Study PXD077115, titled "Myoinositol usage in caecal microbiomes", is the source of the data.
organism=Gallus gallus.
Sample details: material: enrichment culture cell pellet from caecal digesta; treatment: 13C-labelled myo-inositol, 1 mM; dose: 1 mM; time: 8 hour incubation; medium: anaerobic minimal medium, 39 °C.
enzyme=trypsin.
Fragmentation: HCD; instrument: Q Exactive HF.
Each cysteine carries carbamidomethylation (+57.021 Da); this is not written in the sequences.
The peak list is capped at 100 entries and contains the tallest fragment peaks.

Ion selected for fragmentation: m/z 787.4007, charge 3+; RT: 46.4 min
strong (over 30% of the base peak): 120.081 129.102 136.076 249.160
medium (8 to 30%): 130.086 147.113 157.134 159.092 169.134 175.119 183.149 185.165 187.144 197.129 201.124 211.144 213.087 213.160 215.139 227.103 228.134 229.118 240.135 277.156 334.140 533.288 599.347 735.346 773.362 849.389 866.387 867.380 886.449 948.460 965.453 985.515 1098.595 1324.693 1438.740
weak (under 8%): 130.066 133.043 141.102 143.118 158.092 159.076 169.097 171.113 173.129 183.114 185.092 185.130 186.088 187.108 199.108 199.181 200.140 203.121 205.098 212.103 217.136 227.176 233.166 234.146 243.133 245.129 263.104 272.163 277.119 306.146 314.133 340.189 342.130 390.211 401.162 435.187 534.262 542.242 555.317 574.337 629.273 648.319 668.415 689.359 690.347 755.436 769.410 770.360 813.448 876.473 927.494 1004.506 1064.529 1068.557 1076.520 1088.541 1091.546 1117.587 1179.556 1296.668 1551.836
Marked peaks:
mz,ion
175.119,y1+
533.288,y5+
648.319,y6+
735.346,y7+
866.387,y8+
965.453,y9+
1064.529,y10+
1179.556,y11+
213.160,b2+
555.317,b6+
755.436,b8+
1068.557,b11+
1296.668,b13+
158.092,y1-NH3+
185.165,a2+
Proposed sequence: LVGEGVISPTDLDVVMSDGLGMR (99%)
Calculated monoisotopic mass: 2359.1763 Da
Precursor mass error: +1.7 ppm
Intensity explained: 17%
Bonds covered: 12 of 22
Protein match: L-gulonate 3-dehydrogenase (CRYL1, A0A8V0XPP8)
Residues: 234-256
Organism: Gallus gallus
Residues the ladder does not order: L1-V2, G3-V6, I7-S8, P9-D11, G19-M22